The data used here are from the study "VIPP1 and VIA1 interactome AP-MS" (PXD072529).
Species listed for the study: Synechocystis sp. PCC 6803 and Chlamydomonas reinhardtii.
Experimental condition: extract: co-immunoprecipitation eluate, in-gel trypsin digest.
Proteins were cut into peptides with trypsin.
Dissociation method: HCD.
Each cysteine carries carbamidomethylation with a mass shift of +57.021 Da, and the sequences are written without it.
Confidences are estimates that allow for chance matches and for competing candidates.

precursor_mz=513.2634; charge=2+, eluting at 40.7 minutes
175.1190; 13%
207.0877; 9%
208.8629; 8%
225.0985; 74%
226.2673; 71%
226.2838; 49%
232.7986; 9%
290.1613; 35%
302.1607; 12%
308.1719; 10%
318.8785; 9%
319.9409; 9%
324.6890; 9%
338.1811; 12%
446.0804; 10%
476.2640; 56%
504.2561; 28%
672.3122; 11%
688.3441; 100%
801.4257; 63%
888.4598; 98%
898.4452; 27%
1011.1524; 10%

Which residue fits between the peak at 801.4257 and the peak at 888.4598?
Observed difference: 87.0341. Matching residue: serine (S). Residue mass: 87.0320.

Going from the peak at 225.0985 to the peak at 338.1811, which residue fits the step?
Observed 113.0826, residue mass 113.0841, matched to leucine or isoleucine (L/I).

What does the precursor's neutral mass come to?
It comes to 1024.512 Da, via (m/z − 1.00728) × 2.

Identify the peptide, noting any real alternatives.
- HSLPDGIMR, secure

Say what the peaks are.
175.1190 → y1
207.0877 → b2-H2O
225.0985 → b2
338.1811 → b3
476.2640 → y4
504.2561 → precursor-H2O++
688.3441 → y6
801.4257 → y7
888.4598 → y8

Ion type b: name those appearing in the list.
b2 and b3.

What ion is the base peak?
What appears at m/z 688.3441 is y6, namely the last 6 residues (PDGIMR), charge 1+.

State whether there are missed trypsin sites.
None were missed.

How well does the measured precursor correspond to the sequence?
The calculated m/z is 513.2635, so the error is -0.1 ppm.